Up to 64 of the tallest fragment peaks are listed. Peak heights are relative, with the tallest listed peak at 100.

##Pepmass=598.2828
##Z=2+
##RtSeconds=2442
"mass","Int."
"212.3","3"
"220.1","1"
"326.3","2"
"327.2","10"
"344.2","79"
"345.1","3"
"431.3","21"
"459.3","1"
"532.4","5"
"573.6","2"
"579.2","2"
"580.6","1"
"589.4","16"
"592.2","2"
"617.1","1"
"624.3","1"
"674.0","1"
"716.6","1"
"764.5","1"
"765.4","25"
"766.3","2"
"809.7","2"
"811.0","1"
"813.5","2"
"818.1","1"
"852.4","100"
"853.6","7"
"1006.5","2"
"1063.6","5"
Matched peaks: y_4+ = 344.2, y_5+ = 431.3, b_3+ = 579.2, b_4+ = 765.4, b_5+ = 852.4, b_7+ = 1006.5, b_8+ = 1063.6, y_4-NH3+ = 327.2, p-H2O++ = 589.4, b_4+ isotope = 766.3
Call: [+229.1629]-DFSWSPGGN
Probability correct: 0.99
Modifications: a TMT 6/10/11-plex tag on the N-terminus
Precursor error: +0.2 ppm
Explained intensity: 87%
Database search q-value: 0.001
Neutral mass: 1194.551 Da
Cleavage: one end was not made by the enzyme
Order taken from the database: D1-S3, P6-G7

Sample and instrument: Organisms in this study: Homo sapiens and Mus musculus. The sample: material: sorted blood reticulocytes; method: TMT multiplexed, SPS-MS3 with FAIMS; fraction: BPRP fraction 04. Digestion of the proteins employed trypsin. Method used for fragmentation: CID. Fragments were measured at unit resolution, so match them within 0.5 m/z.